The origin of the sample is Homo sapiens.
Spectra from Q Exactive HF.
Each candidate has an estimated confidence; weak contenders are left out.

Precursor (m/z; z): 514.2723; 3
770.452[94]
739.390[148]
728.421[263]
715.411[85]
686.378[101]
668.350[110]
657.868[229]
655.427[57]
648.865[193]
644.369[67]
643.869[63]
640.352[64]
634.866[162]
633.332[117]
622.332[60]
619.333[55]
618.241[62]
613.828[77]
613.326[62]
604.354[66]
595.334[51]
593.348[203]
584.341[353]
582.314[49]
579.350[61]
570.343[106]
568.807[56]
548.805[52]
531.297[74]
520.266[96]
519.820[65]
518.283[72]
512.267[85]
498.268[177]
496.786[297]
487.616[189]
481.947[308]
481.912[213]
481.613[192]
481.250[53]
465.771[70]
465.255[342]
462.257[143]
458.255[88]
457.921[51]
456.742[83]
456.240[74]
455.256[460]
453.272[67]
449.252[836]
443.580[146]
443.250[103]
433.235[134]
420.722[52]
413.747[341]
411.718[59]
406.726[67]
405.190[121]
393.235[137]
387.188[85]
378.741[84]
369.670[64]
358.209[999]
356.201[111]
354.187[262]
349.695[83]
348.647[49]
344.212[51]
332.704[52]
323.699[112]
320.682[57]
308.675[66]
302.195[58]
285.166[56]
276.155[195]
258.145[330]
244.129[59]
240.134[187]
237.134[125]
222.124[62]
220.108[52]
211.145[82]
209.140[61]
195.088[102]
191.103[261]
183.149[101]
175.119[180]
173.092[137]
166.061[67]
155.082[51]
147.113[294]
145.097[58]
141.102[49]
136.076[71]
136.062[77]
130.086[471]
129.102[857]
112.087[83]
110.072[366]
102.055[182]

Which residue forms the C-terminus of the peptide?
K = lysine.

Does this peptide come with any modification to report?
Yes. Modification(s): phosphorylation on S6.

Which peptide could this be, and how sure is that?
VHRPRS[Phospho]PILEEK
How sure: 0.99

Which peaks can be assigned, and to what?
358.209 → b6-H3PO4^2
129.102 → y1-H2O
130.086 → y1-NH3
110.072 → imm H
584.341 → b10-H3PO4^2
258.145 → y2-H2O
481.947 → prec-H3PO4^3 isotope
147.113 → y1
728.421 → y6
276.155 → y2
648.865 → b11-H3PO4^2
481.613 → prec-H3PO4^3
102.055 → imm E
393.235 → b3
237.134 → b2
633.332 → b10^2
323.699 → b5^2
356.201 → y6-NH3^2
512.267 → b8^2
715.411 → b6-H3PO4
387.188 → y3-H2O
112.087 → imm R-NH3
518.283 → y4
453.272 → internal PILE
519.820 → b9-H3PO4^2
209.140 → a2
568.807 → b9^2
481.250 → y11^3
582.314 → internal PILEE